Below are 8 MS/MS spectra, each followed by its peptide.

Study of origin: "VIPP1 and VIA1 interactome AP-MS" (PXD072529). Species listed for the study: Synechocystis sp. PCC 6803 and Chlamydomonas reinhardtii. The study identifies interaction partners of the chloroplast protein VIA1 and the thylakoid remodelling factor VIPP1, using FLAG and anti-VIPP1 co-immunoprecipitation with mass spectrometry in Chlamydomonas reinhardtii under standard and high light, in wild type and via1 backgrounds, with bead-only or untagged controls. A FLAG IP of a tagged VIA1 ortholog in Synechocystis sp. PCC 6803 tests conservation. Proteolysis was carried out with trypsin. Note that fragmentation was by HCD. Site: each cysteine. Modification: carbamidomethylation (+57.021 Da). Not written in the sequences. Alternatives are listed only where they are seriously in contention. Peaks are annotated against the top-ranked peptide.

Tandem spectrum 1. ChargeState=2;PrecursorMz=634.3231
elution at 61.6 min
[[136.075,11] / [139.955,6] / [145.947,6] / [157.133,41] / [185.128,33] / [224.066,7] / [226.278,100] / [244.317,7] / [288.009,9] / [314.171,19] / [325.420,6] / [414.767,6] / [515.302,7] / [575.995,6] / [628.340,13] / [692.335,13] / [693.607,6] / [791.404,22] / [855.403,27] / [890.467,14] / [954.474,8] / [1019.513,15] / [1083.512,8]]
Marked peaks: y5 at 692.335 | y6 +Y at 855.403 | y7 +V at 954.474 | y8 +E at 1083.512 | b2 +AL at 185.128 | b3 +E at 314.171 | y5-CH4SO at 628.340 | y6-CH4SO at 791.404 | y7-CH4SO at 890.467 | y8-CH4SO at 1019.513 | a2 at 157.133 | Y immonium at 136.075
Likeliest peptide: ALEVYQEM(ox)LR (fairly high)
Explained intensity: 57%
Taxon: Chlamydomonas reinhardtii

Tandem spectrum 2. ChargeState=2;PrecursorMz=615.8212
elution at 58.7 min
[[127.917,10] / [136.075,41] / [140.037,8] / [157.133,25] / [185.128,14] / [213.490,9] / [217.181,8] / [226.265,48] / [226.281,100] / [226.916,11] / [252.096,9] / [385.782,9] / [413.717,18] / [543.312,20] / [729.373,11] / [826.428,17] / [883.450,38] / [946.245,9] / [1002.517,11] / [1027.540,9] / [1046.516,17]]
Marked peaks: y5 at 543.312 | y7 +DA at 729.373 | y8 +P at 826.428 | y8++ at 413.717 | y9 +G at 883.450 | y10 +Y at 1046.516 | b2 +AL at 185.128 | a2 at 157.133 | Y immonium at 136.075
Likeliest peptide: ALYGPDAPIADK (fairly high)
Explained intensity: 46%
Taxon: Chlamydomonas reinhardtii

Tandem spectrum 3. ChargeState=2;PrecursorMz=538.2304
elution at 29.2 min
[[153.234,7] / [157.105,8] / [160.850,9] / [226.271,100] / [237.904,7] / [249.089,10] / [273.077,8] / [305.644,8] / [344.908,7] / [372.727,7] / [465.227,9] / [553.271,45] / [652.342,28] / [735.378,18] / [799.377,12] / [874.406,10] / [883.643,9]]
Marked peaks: y5 at 553.271 | y6 +V at 652.342 | y7 +M(ox) at 799.377 | y7-CH4SO at 735.378 | a2 at 249.089
Likeliest peptide: M(ox)EM(ox)VGTGYR (fairly high)
Explained intensity: 37%
Taxon: Chlamydomonas reinhardtii

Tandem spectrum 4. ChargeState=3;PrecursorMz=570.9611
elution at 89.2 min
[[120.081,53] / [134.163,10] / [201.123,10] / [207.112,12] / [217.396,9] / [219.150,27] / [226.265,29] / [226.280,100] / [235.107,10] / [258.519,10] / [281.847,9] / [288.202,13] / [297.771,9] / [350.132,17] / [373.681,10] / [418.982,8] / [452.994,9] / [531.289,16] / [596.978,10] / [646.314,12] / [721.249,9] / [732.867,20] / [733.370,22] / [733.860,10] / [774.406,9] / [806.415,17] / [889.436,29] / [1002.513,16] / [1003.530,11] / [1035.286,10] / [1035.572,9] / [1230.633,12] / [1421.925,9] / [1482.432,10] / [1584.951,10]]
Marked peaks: y2 +IR at 288.202 | y5 +GGE at 531.289 | y6 +D at 646.314 | y7 +K at 774.406 | y8 +D at 889.436 | y9 +L at 1002.513 | y11 +DL at 1230.633 | y13++ +SF at 732.867 | y14++ +F at 806.415 | a2 at 219.150 | internal-SFD at 350.132 | F immonium at 120.081 | y13++ 13C at 733.370
Likeliest peptide: VFSFDLLDKDGGEIR (high)
Explained intensity: 45%
Taxon: Chlamydomonas reinhardtii

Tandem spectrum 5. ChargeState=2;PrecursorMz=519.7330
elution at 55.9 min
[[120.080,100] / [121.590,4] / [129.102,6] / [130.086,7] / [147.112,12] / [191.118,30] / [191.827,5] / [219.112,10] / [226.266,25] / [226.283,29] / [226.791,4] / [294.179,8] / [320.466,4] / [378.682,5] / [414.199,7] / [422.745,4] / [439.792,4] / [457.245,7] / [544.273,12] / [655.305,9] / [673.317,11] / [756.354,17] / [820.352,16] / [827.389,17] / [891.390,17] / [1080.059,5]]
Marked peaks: y1 +K at 147.112 | y2 +F at 294.179 | y3 +Y at 457.245 | y4 +S at 544.273 | y5 +E at 673.317 | y6 +M(ox) at 820.352 | y7 +A at 891.390 | b2 +FA at 219.112 | y1-H2O at 129.102 | y1-NH3 at 130.086 | y5-H2O at 655.305 | y6-CH4SO at 756.354 | y7-CH4SO at 827.389 | a2 at 191.118 | F immonium at 120.080
Likeliest peptide: FAM(ox)ESYFK (high)
Explained intensity: 75%

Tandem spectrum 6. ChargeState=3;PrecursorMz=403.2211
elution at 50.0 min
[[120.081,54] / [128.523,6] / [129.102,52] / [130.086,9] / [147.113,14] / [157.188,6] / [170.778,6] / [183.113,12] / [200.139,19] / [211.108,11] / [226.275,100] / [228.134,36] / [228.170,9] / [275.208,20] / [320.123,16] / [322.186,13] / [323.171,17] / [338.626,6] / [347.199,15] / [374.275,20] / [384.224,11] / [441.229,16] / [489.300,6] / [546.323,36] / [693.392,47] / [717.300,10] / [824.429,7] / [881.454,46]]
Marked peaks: y1 +K at 147.113 | y2 +K at 275.208 | y3 +V at 374.275 | y4 +D at 489.300 | y5 +G at 546.323 | y6 +F at 693.392 | y6++ at 347.199 | y7 +M at 824.429 | y8 +G at 881.454 | y8++ at 441.229 | b2 +VQ at 228.134 | b4 +VG at 384.224 | y1-H2O at 129.102 | y1-NH3 at 130.086 | b2-NH3 at 211.108 | a2 at 200.139 | internal-VK at 228.170 | internal-FGD at 320.123 | F immonium at 120.081
Likeliest peptide: VQVGMFGDVKK (high)
Explained intensity: 72%
Taxon: Chlamydomonas reinhardtii

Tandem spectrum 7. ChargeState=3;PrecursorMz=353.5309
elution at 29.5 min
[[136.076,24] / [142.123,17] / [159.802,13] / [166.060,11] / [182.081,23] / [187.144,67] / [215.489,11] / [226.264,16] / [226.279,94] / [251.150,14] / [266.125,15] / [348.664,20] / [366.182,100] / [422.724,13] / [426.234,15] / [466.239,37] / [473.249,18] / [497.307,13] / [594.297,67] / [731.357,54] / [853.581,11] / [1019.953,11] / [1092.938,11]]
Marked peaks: y3 +YQR at 466.239 | y4 +Q at 594.297 | y5 +H at 731.357 | y5++ at 366.182 | y6++ +I at 422.724 | y7++ +T at 473.249 | a2 at 187.144 | internal-IH at 251.150 | internal-HQ at 266.125 | Y immonium at 136.076
Likeliest peptide: LTIHQYQR (high)
Explained intensity: 61%
Taxon: Chlamydomonas reinhardtii

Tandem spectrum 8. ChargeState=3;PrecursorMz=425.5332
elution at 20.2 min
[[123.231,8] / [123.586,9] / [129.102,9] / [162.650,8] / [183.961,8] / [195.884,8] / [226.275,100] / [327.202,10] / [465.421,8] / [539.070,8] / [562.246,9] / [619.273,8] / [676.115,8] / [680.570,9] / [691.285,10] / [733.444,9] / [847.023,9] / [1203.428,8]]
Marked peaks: y4 at 562.246 | y5 +E at 691.285 | b3 +KTP at 327.202
Likeliest peptide: KTPEQEEEER (fairly high)
Explained intensity: 12%